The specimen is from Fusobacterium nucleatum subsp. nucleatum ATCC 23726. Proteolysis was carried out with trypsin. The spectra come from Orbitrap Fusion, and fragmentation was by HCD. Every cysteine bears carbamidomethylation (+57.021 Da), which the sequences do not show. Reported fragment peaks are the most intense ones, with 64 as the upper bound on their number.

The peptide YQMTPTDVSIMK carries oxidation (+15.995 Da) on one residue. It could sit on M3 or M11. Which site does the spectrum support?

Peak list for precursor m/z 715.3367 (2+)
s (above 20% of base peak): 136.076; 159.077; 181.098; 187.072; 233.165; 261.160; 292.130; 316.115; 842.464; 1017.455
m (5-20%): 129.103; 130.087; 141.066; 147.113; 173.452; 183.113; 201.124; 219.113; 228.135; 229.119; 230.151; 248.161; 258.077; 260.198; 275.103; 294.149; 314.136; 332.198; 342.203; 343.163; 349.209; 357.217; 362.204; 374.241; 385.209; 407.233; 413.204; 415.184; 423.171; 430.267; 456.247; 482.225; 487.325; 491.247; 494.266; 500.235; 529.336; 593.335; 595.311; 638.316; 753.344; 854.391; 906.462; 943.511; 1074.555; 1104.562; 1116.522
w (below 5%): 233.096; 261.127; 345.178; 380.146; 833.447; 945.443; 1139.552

YQMTPTDVSIM(+15.99)K, modified at M11. Ion evidence (y2 at 294.149, y4 at 494.266 and y8 at 906.462) fits M11, not M3.

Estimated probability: 0.99
Identified fragments: {"129.10": "y1-H2O", "130.09": "y1-NH3", "136.08": "Y immonium", "147.11": "y1", "230.15": "y2-CH4SO", "275.10": "b2-NH3", "292.13": "b2", "294.15": "y2", "314.14": "internal PTD", "407.23": "y3", "413.20": "internal PTDV", "415.18": "internal TPTD", "423.17": "b3", "430.27": "y4-CH4SO", "494.27": "y4", "500.24": "internal PTDVS", "529.34": "y5-CH4SO", "593.34": "y5", "842.46": "y8-CH4SO", "906.46": "y8", "943.51": "y9-CH4SO", "1074.56": "y10-CH4SO"}